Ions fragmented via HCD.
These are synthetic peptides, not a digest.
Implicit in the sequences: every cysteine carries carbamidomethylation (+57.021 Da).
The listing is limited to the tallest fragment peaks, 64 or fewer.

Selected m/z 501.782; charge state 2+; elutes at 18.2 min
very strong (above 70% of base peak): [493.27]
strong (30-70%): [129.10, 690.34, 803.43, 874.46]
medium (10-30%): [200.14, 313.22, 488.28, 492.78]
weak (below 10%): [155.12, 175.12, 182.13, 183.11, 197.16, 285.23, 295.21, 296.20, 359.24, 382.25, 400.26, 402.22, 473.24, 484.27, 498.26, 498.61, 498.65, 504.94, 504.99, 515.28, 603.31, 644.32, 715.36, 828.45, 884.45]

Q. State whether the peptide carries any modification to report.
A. Modifications to report: none.

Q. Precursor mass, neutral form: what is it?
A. By the relation M = (m/z − 1.00728) × 2, M is 1001.549 Da.

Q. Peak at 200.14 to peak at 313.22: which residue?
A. Measured gap 113.08 versus residue mass 113.08: a match to leucine or isoleucine (L/I).

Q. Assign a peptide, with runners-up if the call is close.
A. KAISDEALR
Confidence: 99%

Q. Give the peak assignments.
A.
- y1, 175.12
- b2-H2O, 182.13
- b2-NH3, 183.11
- b2, 200.14
- a3, 285.23
- b3-H2O, 295.21
- b3-NH3, 296.20
- b3, 313.22
- y3, 359.24
- b4-H2O, 382.25
- b4, 400.26
- y7(2+), 402.22
- y4, 488.28
- parent-H2O(2+), 492.78
- parent-NH3(2+), 493.27
- b5-NH3, 498.26
- b5, 515.28
- y5, 603.31
- b6, 644.32
- y6, 690.34
- b7, 715.36
- y7, 803.43
- b8, 828.45
- y8, 874.46

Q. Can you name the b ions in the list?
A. b2, b3, b4, b5, b6, b7 and b8.

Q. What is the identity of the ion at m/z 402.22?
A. You are looking at y7(2+) at m/z 402.22, which corresponds to the last 7 residues (ISDEALR), charge 2+.

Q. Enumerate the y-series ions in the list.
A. y1, y3, y4, y5, y6, y7 and y8.